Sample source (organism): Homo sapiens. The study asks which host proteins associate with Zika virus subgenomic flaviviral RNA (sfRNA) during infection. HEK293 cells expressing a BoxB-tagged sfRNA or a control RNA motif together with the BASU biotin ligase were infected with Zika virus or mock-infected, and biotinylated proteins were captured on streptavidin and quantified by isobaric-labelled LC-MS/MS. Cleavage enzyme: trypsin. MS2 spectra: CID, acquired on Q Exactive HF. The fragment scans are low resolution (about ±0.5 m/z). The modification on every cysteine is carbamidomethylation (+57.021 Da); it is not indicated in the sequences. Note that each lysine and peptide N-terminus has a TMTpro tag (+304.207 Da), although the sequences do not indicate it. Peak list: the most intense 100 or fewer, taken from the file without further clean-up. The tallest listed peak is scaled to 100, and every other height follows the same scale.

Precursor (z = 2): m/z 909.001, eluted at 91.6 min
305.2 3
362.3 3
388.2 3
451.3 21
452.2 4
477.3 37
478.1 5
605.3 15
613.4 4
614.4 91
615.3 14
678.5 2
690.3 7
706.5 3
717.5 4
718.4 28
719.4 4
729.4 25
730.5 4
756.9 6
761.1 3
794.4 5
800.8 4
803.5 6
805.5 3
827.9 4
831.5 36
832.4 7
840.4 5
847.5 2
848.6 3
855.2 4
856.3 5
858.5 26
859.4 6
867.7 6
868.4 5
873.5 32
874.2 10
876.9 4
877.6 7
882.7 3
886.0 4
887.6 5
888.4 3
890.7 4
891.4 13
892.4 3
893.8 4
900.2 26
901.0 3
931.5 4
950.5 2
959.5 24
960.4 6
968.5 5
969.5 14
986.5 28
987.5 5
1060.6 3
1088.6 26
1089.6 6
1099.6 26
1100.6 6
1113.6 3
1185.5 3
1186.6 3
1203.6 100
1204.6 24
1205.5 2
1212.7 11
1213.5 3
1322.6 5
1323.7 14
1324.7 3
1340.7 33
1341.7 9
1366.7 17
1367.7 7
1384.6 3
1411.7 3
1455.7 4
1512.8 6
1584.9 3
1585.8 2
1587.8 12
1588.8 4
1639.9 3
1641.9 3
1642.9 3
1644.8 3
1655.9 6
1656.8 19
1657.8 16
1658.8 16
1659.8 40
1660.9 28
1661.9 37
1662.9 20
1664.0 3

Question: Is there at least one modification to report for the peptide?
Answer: None.

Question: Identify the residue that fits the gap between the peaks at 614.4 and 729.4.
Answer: The spacing comes out at 115.0. That corresponds to aspartate (D), residue mass 115.0.

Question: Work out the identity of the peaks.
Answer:
m/z 451.3: y1 +K
m/z 614.4: y2 +Y
m/z 729.4: y3 +D
m/z 858.5: y4 +E
m/z 986.5: y5 +Q
m/z 1099.6: y6 +L
m/z 1212.7: y7 +L
m/z 1340.7: y8 +Q
m/z 1455.7: y9 +D
m/z 362.3: b1 +G
m/z 477.3: b2 +D
m/z 605.3: b3 +Q
m/z 718.4: b4 +L
m/z 831.5: b5 +L
m/z 959.5: b6 +Q
m/z 1088.6: b7 +E
m/z 1203.6: b8 +D
m/z 1366.7: b9 +Y
m/z 840.4: y4-H2O
m/z 968.5: y5-H2O
m/z 969.5: y5-NH3
m/z 1322.6: y8-H2O
m/z 1323.7: y8-NH3
m/z 1185.5: b8-H2O
m/z 690.3: a4
m/z 803.5: a5
m/z 1060.6: a7
m/z 900.2: precursor-H2O++
m/z 452.2: y1 13C
m/z 478.1: b2 13C
m/z 615.3: y2 13C
m/z 719.4: b4 13C
m/z 730.5: y3 13C
m/z 832.4: b5 13C
m/z 859.4: y4 13C
m/z 960.4: b6 13C
m/z 987.5: y5 13C
m/z 1089.6: b7 13C
m/z 1100.6: y6 13C
m/z 1204.6: b8 13C
m/z 1213.5: y7 13C
m/z 1324.7: y8-NH3 13C
m/z 1341.7: y8 13C
m/z 1367.7: b9 13C

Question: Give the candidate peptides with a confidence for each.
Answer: GDQLLQEDYK [high, 99%]

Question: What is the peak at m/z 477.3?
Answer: Ion b2 is the peak at m/z 477.3: the first 2 residues (GD), charge 1+.

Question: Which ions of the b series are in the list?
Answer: b1, b2, b3, b4, b5, b6, b7, b8 and b9.

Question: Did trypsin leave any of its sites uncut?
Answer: Missed sites: 0.